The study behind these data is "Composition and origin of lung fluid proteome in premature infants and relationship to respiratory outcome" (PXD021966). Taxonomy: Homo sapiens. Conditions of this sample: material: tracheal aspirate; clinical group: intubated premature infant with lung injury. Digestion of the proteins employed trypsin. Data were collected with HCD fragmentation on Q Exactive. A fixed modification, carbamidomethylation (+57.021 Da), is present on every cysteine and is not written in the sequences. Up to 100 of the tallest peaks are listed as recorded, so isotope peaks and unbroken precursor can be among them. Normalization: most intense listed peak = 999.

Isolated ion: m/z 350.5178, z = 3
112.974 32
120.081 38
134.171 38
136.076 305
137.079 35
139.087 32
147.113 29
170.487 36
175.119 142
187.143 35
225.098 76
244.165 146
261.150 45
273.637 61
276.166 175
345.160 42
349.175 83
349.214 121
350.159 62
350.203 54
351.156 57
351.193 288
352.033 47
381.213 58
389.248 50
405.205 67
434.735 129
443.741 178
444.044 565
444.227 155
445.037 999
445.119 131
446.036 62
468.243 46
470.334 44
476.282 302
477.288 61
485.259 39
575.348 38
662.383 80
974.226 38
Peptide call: YSHSVSLTR
Chance of being right: 99%
Lower-ranked matches: none found
Modified residues: none
Elemental formula: C45H72N14O15
Monoisotopic mass: 1048.5302 Da
Mass error: +1.3 ppm
Cleavages seen: 7 of 8
Organism: Homo sapiens
Measured neutral mass: 1048.532 Da
Stretches of unproven order: S2-H3
Peak assignments: 136.076 is Imm-Y | 137.079 is Imm-Y M+1 | 175.119 is y(1) | 276.166 is y(2) | 389.248 is y(3) | 434.735 is y(8)-H2O 2+ | 443.741 is y(8) 2+ | 476.282 is y(4) | 477.288 is y(4) M+1 | 575.348 is y(5) | 662.383 is y(6)